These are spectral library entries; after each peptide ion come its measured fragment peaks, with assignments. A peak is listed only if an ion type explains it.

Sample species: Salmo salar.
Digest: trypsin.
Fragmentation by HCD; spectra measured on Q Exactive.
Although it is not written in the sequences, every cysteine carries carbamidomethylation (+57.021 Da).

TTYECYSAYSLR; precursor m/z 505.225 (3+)
102.0550=48 "Imm-E"
133.0430=84 "Imm-C(cam)"
136.0753=999 "Imm-Y"
173.1280=74 "internal-SL-CO"
175.1067=48 "a2"
175.1195=169 "y1"
183.1121=93 "internal-SL-H2O"
185.0914=43 "b2-H2O"
201.1229=168 "internal-SL"
203.1009=41 "b2"
265.1170=74 "internal-TY"
348.1537=63 "b3-H2O"
375.2342=172 "y3"
521.2735=47 "y4-NH3"
538.2974=260 "y4"
609.3369=182 "y5"
696.3655=146 "y6"
ID confidence: confident, 99%

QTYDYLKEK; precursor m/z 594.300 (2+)
129.1023=759 "y1-H2O"
130.0863=231 "y1-NH3"
136.0757=999 "Imm-Y"
147.1130=260 "y1"
202.1183=90 "a2"
212.1031=139 "b2-H2O"
251.1024=91 "internal-YD-CO"
258.1451=313 "y2-H2O"
276.1549=245 "y2"
279.0973=213 "internal-YD"
386.2403=81 "y3-H2O"
404.2508=245 "y3"
442.1580=125 "internal-YDY"
490.1942=142 "b4-H2O"
491.1776=204 "b4-NH3"
517.3346=149 "y4"
585.2953=249 "p-H2O²⁺"
653.2534=131 "b5-H2O"
680.3922=244 "y5"
766.3367=97 "b6-H2O"
795.4186=211 "y6"
958.4835=147 "y7"
ID confidence: confident, 99%

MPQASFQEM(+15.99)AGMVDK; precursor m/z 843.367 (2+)
101.0713=493 "Imm-Q"
104.0533=456 "Imm-M"
120.0809=333 "Imm-F"
129.1022=337 "y1-H2O"
130.0866=276 "y1-NH3"
147.1126=482 "y1"
198.1239=134 "internal-PQ-CO"
200.1026=134 "internal-QA"
201.1054=209 "a2"
226.1184=999 "internal-PQ"
262.1394=680 "y2"
297.1555=620 "internal-PQA"
339.1489=142 "b3-H2O"
357.1586=488 "b3"
361.2079=216 "y3"
384.1886=139 "internal-PQAS"
428.1971=292 "b4"
549.2728=255 "y5"
620.3072=258 "y6"
832.3812=135 "y8-CH4SO"
896.3710=134 "y8"
1258.5298=176 "y11"
ID confidence: confident, 99%

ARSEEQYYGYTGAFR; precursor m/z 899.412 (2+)
120.0810=379 "Imm-F"
136.0757=409 "Imm-Y"
158.0923=240 "y1-NH3"
175.1189=999 "y1"
211.1188=600 "b2-NH3"
228.1454=292 "b2"
298.1525=100 "b3-NH3"
305.1608=378 "y2-NH3"
315.1783=132 "b3"
346.1250=117 "internal-SEE"
416.2275=118 "a4"
433.2200=108 "y4-NH3"
444.2195=247 "b4"
450.2465=181 "y4"
551.2943=150 "y5"
573.2604=338 "b5"
701.3199=144 "b6"
771.3767=434 "y7"
855.3818=115 "y14-NH3²⁺"
864.3898=110 "b7"
890.4036=394 "p-H2O²⁺"
934.4409=370 "y8"
1027.4496=134 "b8"
1084.4685=129 "b9"
1097.5059=314 "y9"
1225.5684=352 "y10"
1247.5328=168 "b10"
1354.5930=196 "y11"
1476.6285=112 "b13"
1570.6918=267 "y13"
1623.7163=193 "b14"
ID confidence: confident, 99%